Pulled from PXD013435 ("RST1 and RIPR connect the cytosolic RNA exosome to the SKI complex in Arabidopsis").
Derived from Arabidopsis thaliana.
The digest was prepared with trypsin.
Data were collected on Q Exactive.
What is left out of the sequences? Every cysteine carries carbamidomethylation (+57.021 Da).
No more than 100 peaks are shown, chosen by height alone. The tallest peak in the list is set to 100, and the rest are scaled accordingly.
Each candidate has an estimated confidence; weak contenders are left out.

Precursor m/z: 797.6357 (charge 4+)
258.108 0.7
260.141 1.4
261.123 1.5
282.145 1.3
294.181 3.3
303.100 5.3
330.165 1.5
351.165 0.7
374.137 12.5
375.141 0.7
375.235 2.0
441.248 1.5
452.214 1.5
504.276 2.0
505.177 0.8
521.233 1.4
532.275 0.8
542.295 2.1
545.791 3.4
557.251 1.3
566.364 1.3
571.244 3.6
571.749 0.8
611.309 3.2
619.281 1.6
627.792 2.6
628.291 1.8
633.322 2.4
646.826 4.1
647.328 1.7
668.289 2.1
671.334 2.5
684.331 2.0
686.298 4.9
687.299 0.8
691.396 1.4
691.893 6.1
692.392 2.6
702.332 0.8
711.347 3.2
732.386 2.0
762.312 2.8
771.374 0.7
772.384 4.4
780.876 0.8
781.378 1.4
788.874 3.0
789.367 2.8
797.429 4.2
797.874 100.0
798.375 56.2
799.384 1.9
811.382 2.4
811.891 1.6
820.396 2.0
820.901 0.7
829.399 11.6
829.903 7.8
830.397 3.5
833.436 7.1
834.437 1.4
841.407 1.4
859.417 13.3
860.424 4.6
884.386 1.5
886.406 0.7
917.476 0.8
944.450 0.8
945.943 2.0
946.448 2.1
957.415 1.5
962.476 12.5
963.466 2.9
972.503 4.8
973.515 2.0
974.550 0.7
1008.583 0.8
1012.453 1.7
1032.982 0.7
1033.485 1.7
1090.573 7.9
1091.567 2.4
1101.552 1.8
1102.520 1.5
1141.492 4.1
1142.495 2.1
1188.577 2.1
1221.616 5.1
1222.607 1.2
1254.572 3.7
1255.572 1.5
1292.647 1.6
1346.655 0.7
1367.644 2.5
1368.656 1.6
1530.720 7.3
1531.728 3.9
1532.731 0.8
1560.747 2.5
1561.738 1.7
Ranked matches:
* SPHIGNYDQELLYPPSSTSEISTETFFK [99%]
Modified residues: none
Elemental formula: C144H211N33O49
Calculated mass: 3186.5033 Da
Precursor mass error: +3.2 ppm
Cleavages seen: 16 of 27
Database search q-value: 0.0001
Protein match: NAD(P)H-quinone oxidoreductase subunit K, chloroplastic (ndhK, P56756)
Protein's organism: Arabidopsis thaliana
Peak labels: 859.42 = y7; 829.40 = y15^2; 829.90 = y15^2+i; 1530.72 = b13; 972.50 = y8; 860.42 = y7+i; 772.38 = y6; 1141.49 = b10; 1531.73 = b13+i; 1254.57 = b11; 571.24 = b10^2; 294.18 = y2; 627.79 = b11^2; 1560.75 = y14; 1367.64 = b12; 671.33 = y5; 1188.58 = y10; 1142.50 = b10+i; 542.30 = y4; 684.33 = b12^2; 820.40 = y15-H2O^2; 1101.55 = y9; 628.29 = b11^2+i; 1561.74 = y14+i; 1012.45 = b9; 619.28 = b11-NH3^2; 1368.66 = b12+i; 1255.57 = b11+i; 441.25 = y3; 884.39 = b8; 330.17 = int SEI; 841.41 = y7-H2O; 282.15 = int PPS; 1532.73 = b13+2i; 780.88 = y14^2; 571.75 = b10^2+i; 820.90 = y15-H2O^2+i